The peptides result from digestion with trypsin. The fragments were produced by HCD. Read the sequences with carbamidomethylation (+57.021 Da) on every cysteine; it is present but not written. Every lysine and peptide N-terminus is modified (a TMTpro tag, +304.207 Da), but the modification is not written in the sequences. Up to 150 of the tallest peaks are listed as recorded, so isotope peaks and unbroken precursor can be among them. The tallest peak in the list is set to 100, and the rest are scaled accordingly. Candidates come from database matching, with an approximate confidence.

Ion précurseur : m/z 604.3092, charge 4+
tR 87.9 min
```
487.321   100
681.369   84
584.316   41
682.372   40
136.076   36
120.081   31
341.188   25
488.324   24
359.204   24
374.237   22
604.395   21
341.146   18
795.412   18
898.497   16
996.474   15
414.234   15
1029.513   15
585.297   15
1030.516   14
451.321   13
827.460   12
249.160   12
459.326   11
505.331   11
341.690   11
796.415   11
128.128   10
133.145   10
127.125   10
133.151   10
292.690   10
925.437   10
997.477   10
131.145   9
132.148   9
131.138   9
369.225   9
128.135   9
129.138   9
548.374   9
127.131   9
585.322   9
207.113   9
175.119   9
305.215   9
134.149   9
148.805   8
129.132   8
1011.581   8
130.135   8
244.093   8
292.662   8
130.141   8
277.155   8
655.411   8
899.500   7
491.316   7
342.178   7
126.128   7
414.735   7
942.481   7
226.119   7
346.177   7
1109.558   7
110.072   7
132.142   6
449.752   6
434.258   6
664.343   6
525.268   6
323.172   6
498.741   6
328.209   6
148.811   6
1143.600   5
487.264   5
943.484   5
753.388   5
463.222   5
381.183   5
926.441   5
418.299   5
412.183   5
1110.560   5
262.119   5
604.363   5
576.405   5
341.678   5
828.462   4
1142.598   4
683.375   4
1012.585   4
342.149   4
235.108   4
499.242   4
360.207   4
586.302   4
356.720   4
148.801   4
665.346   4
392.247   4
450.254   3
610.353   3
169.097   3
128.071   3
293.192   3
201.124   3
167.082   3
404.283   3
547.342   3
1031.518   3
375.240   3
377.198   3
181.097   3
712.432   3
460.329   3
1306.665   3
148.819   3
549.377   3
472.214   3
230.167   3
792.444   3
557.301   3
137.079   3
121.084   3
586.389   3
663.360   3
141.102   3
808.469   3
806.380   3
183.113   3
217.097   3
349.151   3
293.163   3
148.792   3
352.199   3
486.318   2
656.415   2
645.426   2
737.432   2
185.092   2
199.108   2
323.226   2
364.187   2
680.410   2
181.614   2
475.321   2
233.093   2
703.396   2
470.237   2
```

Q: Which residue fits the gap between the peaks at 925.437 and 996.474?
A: A residue mass of 71.037, that of alanine (A), matches the observed gap of 71.037.

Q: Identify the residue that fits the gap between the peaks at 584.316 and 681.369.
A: Peak-to-peak difference 97.053; matches proline (P), residue mass 97.053.

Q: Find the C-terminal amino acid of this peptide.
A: Arginine, symbol R.

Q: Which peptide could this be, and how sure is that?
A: S[+79.9663]LPAGDALYLSFNPPQPSR 0.99

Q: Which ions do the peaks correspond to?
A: y(1) = 175.119, y(3) = 359.204, y(4) = 487.264, y(5) = 584.316, y(5)^2 = 292.662, y(6) = 681.369, y(6)^2 = 341.188, y(7) = 795.412, y(8) = 942.481, y(9) = 1029.513, y(10) = 1142.598, b(1) = 472.214, b(2) = 585.297, b(4) = 753.388, b(6) = 925.437, b(7) = 996.474, b(8) = 1109.558, y(3)-NH3 = 342.178, y(4)-NH3 = 470.237, y(6)-H2O = 663.360, b(2)-H3PO4 = 487.321, b(3)-H2O = 664.343, b(4)-H3PO4 = 655.411, b(5)-H3PO4 = 712.432, b(6)-H3PO4 = 827.460, b(7)-H3PO4 = 898.497, b(8)-H3PO4 = 1011.581, a(2) = 557.301, PA-CO internal = 141.102, PS-H2O internal = 167.082, PA internal = 169.097, LS-H2O internal = 183.113, PS internal = 185.092, LS internal = 201.124, SF-CO internal = 207.113, SF-H2O internal = 217.097, PQ internal = 226.119, SF internal = 235.108, AGD internal = 244.093, LY-CO internal = 249.160, FN internal = 262.119, LY internal = 277.155, PPQ internal = 323.172, PAGD internal = 341.146, YLS-H2O internal = 346.177, SFN internal = 349.151, YLS internal = 364.187, PAGDA internal = 412.183, DALY internal = 463.222, PAGDAL internal = 525.268, immonium F = 120.081, immonium Y = 136.076, whole tag = 305.215, reporter = 126.128, reporter = 127.125, reporter = 127.131, reporter = 128.128, reporter = 128.135, reporter = 129.132, reporter = 129.138, reporter = 130.135, reporter = 130.141, reporter = 131.138, reporter = 131.145, reporter = 132.142, reporter = 132.148, reporter = 133.145, reporter = 133.151, reporter = 134.149, immonium F isotope = 121.084, immonium Y isotope = 137.079, y(5)^2 isotope = 293.163, y(6)^2 isotope = 341.690, y(3) isotope = 360.207, b(2)-H3PO4 isotope = 488.324, y(5) isotope = 585.322, b(2) isotope = 586.302, b(4)-H3PO4 isotope = 656.415, b(3)-H2O isotope = 665.346, y(6) isotope = 682.372, y(6) 2nd isotope = 683.375, y(7) isotope = 796.415, b(6)-H3PO4 isotope = 828.462, b(7)-H3PO4 isotope = 899.500, b(6) isotope = 926.441, y(8) isotope = 943.484, b(7) isotope = 997.477, b(8)-H3PO4 isotope = 1012.585, y(9) isotope = 1030.516, y(9) 2nd isotope = 1031.518, b(8) isotope = 1110.560, y(10) isotope = 1143.600

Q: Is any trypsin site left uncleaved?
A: None present.